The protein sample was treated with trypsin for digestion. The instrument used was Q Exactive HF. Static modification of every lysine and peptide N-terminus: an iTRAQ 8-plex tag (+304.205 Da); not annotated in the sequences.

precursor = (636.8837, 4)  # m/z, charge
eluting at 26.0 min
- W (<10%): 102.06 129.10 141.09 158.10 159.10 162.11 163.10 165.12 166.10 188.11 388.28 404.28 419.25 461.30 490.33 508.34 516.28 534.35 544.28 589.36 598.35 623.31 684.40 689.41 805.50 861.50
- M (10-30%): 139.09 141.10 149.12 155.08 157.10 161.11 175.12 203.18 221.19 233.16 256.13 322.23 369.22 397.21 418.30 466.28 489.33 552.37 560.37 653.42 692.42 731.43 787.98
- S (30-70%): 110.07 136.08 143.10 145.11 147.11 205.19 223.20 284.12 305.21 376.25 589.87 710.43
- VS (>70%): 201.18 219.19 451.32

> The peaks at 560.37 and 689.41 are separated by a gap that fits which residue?
Delta = 129.04; match: glutamate (E) (residue mass 129.04).

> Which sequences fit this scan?
* ALAEGKPGELFIGTTK - 99%

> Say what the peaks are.
102.06 imm(E); 284.12 int PGE; 305.21 cleaved tag; 376.25 b1; 397.21 int PGEL; 451.32 y1; 489.33 b2; 534.35 y2-H2O; 552.37 y2; 560.37 b3; 589.87 b6^2+; 598.35 y8-NH3^2+; 653.42 y3; 689.41 b4; 692.42 y4-H2O; 710.43 y4; 731.43 b9^2+; 787.98 b10^2+; 805.50 y5-H2O; 861.50 b11^2+

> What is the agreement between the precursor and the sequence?
Calculation gives m/z 636.8846, hence an error of -1.3 ppm.

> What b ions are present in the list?
b1, b2, b3, b4, b6, b9, b10 and b11.

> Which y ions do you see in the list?
y1, y2, y3 and y4.

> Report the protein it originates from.
EMAP like 2 (A0A3Q1G091), residues 555 to 570 (other genes whose proteins hold it: 1).